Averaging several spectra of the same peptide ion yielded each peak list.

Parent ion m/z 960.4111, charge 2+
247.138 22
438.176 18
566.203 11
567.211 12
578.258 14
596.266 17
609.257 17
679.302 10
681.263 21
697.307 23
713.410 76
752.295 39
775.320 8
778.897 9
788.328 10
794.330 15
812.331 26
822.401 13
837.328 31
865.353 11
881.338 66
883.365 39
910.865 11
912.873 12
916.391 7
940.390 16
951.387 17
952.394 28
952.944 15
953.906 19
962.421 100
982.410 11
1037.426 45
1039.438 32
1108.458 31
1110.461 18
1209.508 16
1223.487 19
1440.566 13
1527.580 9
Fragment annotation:
mz,ion
438.176,y3
567.211,y4
681.263,y5
752.295,y6
881.338,y7
1037.426,y9
1108.458,y10
1223.487,y11
837.328,y15^2
910.865,y16^2
247.138,b2
596.266,b5
697.307,b6
812.331,b7
883.365,b8
940.390,b9
1039.438,b10
578.258,b5-18
679.302,b6-18
794.330,b7-18
865.353,b8-18
951.387,parent-18^2
ID: VFFSDTDAGVEANEC[Carbamidomethyl]MK (0.99)
Modified residues: carbamidomethylation on C15; Molecular formula: C81H122N20O30S2; Calculated mass: 1918.8077 Da; Explained intensity: 58%; Source protein: Histone acetyltransferase type B catalytic subunit (HAT1, Q8LPU4); Position in protein: 23-39; Order taken from the database: F3-D5, C15-K17

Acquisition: The biological source of the sample is Zea mays. Frag. method: CID.